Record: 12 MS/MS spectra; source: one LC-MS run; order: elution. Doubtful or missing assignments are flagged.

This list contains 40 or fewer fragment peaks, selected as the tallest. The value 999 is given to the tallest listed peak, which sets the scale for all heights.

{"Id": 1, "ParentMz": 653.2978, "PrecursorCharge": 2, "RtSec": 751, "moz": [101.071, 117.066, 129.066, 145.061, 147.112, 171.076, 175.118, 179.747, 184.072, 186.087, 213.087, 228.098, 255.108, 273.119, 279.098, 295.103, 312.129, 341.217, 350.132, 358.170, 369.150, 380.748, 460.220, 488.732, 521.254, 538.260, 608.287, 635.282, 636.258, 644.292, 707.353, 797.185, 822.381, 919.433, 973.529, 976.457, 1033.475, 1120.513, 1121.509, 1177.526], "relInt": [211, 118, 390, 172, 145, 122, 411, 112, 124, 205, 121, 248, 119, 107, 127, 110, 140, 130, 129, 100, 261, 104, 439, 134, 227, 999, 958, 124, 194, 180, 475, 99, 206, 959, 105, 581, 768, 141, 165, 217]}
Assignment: not identified

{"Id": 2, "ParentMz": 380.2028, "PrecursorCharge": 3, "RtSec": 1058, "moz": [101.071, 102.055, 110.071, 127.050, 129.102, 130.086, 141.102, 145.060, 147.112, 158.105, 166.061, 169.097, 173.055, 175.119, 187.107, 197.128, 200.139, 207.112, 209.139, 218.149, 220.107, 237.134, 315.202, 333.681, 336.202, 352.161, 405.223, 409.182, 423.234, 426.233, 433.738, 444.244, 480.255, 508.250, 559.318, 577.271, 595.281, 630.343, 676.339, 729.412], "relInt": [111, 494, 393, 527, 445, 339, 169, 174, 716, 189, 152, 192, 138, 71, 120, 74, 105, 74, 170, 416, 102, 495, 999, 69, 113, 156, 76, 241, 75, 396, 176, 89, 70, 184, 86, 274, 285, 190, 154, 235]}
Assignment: GDVHVSVEPAK selected as M+1
Chance of being right: 90%
Competing matches: none found
Molecular formula: C49H80N14O17
Peak assignments:
315.20 → y(3)
147.11 → y(1)
237.13 → VH internal
102.06 → immonium E
129.10 → y(1)-H2O
218.15 → y(2)
426.23 → y(4)-H2O
110.07 → immonium H
130.09 → y(1)-NH3
595.28 → b(6)
577.27 → b(6)-H2O
409.18 → b(4)
729.41 → y(7)
169.10 → PA internal
630.34 → y(6)
158.11 → y(3)(2+)
508.25 → b(5)
433.74 → y(8)(2+)
145.06 → a(2)
209.14 → VH-CO internal
141.10 → PA-CO internal
352.16 → DVH internal
676.34 → b(7)-H2O
173.06 → b(2)
187.11 → VS internal
336.20 → VHV internal
200.14 → y(2)-H2O
444.24 → y(4)
423.23 → VHVS internal
480.26 → a(5)

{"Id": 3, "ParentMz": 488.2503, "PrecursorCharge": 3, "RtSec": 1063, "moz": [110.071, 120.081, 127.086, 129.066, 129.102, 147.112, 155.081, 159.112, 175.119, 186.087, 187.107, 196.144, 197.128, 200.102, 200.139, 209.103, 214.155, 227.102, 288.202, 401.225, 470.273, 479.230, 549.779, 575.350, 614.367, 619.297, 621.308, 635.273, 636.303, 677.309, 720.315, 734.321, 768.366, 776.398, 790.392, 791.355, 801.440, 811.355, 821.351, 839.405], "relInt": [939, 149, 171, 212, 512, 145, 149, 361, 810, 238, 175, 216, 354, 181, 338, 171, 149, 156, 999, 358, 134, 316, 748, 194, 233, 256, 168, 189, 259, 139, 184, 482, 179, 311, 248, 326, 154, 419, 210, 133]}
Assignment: NLHPETRPDDLR
Chance of being right: 55%
Competing matches: none found
Peak assignments:
288.20 → y(2)
110.07 → immonium H
175.12 → y(1)
549.78 → y(9)(2+)
200.14 → a(2)
636.30 → b(11)-NH3(2+)

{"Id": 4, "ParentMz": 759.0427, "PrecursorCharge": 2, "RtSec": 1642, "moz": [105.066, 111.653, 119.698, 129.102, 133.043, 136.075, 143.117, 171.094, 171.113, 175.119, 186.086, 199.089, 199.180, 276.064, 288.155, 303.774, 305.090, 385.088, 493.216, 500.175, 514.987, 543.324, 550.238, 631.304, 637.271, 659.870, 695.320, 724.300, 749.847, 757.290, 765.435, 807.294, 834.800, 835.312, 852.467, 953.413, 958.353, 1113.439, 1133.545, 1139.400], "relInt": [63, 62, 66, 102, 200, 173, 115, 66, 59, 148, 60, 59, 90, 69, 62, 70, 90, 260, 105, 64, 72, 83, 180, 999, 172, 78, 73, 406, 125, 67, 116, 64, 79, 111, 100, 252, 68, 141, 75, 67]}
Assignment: unidentified

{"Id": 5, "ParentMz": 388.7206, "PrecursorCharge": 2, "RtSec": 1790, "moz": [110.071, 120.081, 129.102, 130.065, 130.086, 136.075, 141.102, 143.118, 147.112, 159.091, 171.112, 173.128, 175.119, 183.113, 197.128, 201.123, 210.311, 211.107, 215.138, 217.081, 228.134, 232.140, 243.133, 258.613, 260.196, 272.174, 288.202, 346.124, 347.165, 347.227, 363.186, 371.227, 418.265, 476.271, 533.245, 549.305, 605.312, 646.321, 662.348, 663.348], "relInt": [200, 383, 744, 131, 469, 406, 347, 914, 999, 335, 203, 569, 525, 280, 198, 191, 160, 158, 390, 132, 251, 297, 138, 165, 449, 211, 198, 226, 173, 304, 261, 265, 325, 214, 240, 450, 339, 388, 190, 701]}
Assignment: not identified

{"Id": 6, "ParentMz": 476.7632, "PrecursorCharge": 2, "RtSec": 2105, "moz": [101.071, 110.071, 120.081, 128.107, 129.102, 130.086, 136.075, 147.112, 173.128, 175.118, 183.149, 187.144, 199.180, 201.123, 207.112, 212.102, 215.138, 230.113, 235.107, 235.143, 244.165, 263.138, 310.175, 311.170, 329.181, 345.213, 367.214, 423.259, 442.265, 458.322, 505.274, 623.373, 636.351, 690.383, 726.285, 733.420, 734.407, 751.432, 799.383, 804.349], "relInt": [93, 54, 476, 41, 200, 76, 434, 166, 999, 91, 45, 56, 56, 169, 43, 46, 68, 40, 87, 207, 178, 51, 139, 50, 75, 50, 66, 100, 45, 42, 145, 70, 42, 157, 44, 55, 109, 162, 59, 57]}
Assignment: VYTIMTPK
Chance of being right: 75%
Competing matches: none found
Peak assignments:
136.08 → immonium Y
235.14 → a(2)
129.10 → y(1)-H2O
244.17 → y(2)
147.11 → y(1)
690.38 → y(6)
130.09 → y(1)-NH3
263.14 → b(2)
345.21 → y(3)

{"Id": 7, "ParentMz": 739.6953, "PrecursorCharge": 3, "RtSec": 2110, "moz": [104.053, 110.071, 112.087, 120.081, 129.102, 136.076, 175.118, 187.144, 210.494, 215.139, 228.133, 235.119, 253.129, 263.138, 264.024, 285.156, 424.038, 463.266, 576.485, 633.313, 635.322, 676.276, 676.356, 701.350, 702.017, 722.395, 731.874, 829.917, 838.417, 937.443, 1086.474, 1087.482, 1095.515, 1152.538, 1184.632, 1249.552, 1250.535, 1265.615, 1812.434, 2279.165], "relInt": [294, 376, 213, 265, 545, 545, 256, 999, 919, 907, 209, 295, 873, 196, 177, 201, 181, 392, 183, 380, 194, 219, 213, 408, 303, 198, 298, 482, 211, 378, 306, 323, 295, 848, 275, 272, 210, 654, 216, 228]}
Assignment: unassigned

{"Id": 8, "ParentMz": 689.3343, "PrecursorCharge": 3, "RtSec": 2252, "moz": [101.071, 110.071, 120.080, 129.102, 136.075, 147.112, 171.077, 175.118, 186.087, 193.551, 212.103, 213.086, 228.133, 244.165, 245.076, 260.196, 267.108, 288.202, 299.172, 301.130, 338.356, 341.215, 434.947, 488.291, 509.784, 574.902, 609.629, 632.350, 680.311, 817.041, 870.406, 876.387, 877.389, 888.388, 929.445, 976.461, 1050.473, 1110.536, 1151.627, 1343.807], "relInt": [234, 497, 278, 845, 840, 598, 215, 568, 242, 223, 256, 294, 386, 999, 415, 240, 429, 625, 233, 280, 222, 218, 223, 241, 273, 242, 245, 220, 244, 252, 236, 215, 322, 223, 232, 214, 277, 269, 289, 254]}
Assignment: no peptide assigned

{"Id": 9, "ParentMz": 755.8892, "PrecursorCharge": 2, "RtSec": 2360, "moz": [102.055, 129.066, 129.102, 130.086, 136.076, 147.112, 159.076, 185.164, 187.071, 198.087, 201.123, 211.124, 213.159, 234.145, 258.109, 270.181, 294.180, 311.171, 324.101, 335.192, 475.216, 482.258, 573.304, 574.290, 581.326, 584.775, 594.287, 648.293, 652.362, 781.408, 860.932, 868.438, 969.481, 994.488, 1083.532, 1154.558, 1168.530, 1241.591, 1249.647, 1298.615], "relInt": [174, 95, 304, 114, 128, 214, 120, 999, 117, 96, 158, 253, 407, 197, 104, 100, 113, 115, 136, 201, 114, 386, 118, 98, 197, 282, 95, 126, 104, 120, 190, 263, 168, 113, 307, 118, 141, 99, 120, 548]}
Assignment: not identified

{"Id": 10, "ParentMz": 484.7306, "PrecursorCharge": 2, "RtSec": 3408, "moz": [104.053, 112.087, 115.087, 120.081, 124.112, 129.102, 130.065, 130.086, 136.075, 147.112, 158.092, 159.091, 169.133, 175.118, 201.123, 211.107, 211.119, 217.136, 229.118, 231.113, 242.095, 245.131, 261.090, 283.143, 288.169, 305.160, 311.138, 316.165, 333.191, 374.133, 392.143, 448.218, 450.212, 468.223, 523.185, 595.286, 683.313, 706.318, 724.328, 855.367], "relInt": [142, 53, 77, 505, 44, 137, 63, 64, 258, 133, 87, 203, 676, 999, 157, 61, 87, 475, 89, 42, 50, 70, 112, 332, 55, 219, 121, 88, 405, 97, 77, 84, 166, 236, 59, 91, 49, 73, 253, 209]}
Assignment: LMEFDWK
Chance of being right: 99%
Competing matches: none found
Molecular formula: C46H65N9O12S | Precursor error: -0.7 ppm | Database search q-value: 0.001
Peak assignments:
120.08 → immonium F
217.14 → a(2)
333.19 → y(2)
724.33 → y(5)
855.37 → y(6)
159.09 → immonium W
104.05 → immonium M
129.10 → y(1)-H2O
147.11 → y(1)
374.13 → EFD-H2O internal
595.29 → y(4)
316.17 → y(2)-NH3
448.22 → y(3)
392.14 → EFD internal
706.32 → y(5)-H2O
245.13 → b(2)
130.09 → y(1)-NH3
523.19 → MEFD internal

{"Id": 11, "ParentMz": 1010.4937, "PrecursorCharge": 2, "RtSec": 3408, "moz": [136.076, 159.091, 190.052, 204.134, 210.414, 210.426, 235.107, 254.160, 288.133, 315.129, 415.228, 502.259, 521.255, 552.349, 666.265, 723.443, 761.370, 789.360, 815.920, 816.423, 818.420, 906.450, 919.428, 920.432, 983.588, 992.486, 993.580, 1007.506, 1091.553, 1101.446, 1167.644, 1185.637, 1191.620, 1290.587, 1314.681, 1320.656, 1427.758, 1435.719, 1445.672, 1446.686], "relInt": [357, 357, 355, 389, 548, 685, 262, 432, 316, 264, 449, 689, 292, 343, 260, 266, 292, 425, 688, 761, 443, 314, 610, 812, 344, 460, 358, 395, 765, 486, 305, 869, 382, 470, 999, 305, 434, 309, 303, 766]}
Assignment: WTLDAGGEVVSSPTVTESGK
Chance of being right: 90%
Competing matches: none found
Molecular formula: C87H138N22O33 | Precursor error: -3.4 ppm | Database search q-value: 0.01
Peak assignments:
1091.55 → y(11)
992.49 → y(10)
818.42 → y(8)
204.13 → y(2)
159.09 → immonium W
288.13 → b(2)
521.26 → y(5)

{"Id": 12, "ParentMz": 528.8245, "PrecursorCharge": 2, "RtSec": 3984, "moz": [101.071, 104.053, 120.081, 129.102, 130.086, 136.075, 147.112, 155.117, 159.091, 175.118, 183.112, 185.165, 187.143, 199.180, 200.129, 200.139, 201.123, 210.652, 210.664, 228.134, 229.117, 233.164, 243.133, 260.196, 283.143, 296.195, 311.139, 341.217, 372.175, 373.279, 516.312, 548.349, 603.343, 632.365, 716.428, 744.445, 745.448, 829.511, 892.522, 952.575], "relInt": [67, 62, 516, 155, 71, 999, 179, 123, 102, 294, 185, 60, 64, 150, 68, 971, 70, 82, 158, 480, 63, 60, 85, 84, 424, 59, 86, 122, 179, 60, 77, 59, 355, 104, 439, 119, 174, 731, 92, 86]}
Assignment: NIIISLIDR
Chance of being right: 90%
Competing matches: none found
Molecular formula: C47H85N13O14 | Precursor error: +0.5 ppm | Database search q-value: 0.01
Peak assignments:
200.14 → a(2)
829.51 → y(7)
228.13 → b(2)
716.43 → y(6)
603.34 → y(5)
175.12 → y(1)
183.11 → IS-H2O internal
341.22 → b(3)
516.31 → y(4)
201.12 → IS internal
229.12 → ID internal

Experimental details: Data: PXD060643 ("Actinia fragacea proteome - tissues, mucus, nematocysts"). Sample species: Actinia fragacea. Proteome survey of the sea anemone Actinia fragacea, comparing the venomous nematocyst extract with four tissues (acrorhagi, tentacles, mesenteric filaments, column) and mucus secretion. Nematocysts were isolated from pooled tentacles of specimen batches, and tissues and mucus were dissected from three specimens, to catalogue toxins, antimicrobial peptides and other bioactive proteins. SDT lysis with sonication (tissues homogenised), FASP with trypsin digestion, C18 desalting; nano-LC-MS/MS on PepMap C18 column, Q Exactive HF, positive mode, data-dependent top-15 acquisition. Sample details: material: nematocysts; extract: SDT buffer protein extract, trypsin digest. Protein cleavage by trypsin. Data acquired on Q Exactive HF.